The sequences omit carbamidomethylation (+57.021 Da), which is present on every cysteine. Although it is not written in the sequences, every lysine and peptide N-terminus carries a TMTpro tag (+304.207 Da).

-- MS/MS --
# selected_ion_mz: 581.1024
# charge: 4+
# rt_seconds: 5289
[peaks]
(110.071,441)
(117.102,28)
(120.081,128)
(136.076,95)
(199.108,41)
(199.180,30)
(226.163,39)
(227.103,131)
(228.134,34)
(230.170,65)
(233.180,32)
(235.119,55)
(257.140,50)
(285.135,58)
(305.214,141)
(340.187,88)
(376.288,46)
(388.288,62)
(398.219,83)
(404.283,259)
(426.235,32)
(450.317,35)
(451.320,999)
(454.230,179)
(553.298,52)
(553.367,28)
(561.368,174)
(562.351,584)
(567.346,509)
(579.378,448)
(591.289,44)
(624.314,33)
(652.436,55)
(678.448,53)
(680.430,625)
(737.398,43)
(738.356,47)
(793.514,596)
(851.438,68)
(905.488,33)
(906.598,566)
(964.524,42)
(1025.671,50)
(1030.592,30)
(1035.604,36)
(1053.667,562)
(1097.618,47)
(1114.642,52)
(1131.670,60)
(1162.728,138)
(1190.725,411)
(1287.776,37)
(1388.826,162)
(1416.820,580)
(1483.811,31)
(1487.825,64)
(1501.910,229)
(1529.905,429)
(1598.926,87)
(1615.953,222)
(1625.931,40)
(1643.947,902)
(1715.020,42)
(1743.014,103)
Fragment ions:
110.07,imm(H)
120.08,imm(F)
136.08,imm(Y)
199.11,internal PE-CO
226.16,y(1)++
227.10,internal PE
228.13,internal LN
235.12,internal HP
257.14,internal FH-CO
285.14,internal FH
305.21,tag ion
340.19,internal PEL
376.29,a(1)
398.22,internal IFH
404.28,b(1)
451.32,y(1)
454.23,internal PELN
553.30,internal PELNV
561.37,y(2)-H2O
562.35,y(2)-NH3
567.35,b(2)
579.38,y(2)
652.44,a(3)
678.45,y(3)
680.43,b(3)
793.51,b(4)
906.60,b(5)
1025.67,a(6)
1053.67,b(6)
1114.64,y(7)-NH3
1131.67,y(7)
1162.73,a(7)
1190.73,b(7)
1287.78,b(8)
1388.83,a(9)
1416.82,b(9)
1501.91,a(10)
1529.91,b(10)
1615.95,a(11)
1625.93,b(11)-H2O
1643.95,b(11)
1715.02,a(12)
1743.01,b(12)
Candidate: VYIIIFHPELNVQK - 99%
Modifications: only the fixed ones; Precursor error: +0.0 ppm; Bond coverage: 13 of 13; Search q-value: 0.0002; Order not fixed by the main ion series: none

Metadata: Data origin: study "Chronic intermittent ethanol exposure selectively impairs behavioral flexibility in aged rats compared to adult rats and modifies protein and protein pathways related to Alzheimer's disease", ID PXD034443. The sample analysed here came from Rattus norvegicus. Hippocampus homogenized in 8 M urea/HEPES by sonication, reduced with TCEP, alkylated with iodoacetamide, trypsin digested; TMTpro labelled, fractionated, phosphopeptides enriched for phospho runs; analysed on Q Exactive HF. Sample conditions: material: hippocampus; time: young adult (8 weeks old at start); tmt mix: ethanol gavage and water gavage rats; fraction: 23. Cleaved with trypsin. The instrument used was Q Exactive HF.